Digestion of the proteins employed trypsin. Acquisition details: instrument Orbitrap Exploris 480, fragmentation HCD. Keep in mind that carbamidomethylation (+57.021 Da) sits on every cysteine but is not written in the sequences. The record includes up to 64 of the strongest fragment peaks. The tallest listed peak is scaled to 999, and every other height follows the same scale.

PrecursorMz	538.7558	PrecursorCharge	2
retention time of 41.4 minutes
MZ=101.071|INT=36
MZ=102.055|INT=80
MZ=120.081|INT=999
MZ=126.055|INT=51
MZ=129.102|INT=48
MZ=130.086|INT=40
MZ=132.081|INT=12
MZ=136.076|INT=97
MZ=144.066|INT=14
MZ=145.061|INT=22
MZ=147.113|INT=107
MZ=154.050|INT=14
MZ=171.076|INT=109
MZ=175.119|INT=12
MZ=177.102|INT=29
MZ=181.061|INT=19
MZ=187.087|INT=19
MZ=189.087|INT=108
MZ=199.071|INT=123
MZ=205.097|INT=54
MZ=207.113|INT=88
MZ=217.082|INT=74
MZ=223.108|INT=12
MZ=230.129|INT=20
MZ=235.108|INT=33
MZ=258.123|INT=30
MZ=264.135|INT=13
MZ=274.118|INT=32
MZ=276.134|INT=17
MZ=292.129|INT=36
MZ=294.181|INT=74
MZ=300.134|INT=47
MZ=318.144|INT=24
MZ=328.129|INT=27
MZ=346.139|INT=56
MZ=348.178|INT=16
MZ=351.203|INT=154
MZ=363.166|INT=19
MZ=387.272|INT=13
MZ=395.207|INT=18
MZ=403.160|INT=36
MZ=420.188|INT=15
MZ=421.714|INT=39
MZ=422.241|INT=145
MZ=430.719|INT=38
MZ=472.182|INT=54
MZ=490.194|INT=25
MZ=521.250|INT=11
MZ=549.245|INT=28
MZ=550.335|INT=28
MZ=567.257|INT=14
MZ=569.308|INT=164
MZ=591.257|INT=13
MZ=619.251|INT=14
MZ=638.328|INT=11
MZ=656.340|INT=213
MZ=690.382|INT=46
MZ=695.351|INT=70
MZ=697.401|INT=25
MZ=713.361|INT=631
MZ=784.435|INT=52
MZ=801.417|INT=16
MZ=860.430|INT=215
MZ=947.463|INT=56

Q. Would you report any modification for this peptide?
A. Negative.

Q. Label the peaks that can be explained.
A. 102.055 = a1, 120.081 = imm(F), 129.102 = y1-H2O, 130.086 = y1-NH3, 145.061 = int. GS, 147.113 = y1, 177.102 = int. FG-CO, 189.087 = a2, 199.071 = b2-H2O, 205.097 = int. FG, 207.113 = int. SF-CO, 217.082 = b2, 235.108 = int. SF, 274.118 = int. SFG-H2O, 276.134 = int. FAG, 292.129 = int. SFG, 294.181 = y2, 346.139 = b3-H2O, 348.178 = y7-H2O(2+), 351.203 = y3, 363.166 = int. GSFA, 403.160 = b4-H2O, 421.714 = y8-H2O(2+), 422.241 = y4, 430.719 = y8(2+), 490.194 = b5-H2O, 569.308 = y5, 638.328 = y6-H2O, 656.340 = y6, 695.351 = y7-H2O, 713.361 = y7, 860.430 = y8, 947.463 = y9

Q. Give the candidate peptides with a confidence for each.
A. ESFGSFAGFK
Est. probability: 99%

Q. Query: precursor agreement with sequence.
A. The theoretical value, m/z 538.7560, yields a relative error of -0.4 ppm.

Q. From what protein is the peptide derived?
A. Superoxide dismutase (sodF1, D6B154, Streptomyces albidoflavus), residues 106 to 115.